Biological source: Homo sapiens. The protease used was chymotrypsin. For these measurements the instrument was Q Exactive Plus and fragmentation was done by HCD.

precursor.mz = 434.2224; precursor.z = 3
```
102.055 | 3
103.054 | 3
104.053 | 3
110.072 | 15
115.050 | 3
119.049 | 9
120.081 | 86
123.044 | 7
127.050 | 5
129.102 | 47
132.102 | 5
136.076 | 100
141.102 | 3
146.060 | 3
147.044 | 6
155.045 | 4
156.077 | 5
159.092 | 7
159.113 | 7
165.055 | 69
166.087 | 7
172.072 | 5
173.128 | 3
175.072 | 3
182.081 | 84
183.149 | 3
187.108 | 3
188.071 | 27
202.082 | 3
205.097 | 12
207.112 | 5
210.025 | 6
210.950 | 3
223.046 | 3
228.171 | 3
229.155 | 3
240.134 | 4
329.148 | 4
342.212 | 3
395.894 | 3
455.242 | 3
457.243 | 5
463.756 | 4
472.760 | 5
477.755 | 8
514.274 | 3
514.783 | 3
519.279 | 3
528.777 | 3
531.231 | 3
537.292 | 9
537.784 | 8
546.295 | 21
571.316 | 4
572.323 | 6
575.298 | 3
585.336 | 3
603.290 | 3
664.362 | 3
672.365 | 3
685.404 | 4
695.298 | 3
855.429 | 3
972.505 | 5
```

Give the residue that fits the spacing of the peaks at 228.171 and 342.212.
The spacing comes out at 114.041. That corresponds to asparagine (N), residue mass 114.043.

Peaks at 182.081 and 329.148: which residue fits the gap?
Gap of 147.067 observed, consistent with residue mass 147.068 for phenylalanine (F).

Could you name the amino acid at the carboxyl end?
Y = tyrosine.

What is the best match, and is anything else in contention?
KVNDKSVGGSFY (confidence 0.99)

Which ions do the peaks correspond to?
Y immonium 136.08
F immonium 120.08
y1 182.08
b10-H2O(2+) 477.76
int(SV-CO) 159.11
b4 457.24
b10 972.51
y2 329.15
int(GG) 115.05
int(GGS) 202.08
b5 585.34
b3 342.21
int(SV) 187.11
b6 672.37
b2 228.17

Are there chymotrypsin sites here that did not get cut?
missed=1; after F11.

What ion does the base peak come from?
Ion: Y immonium. m/z: 136.076. Corresponds to the immonium ion of tyrosine.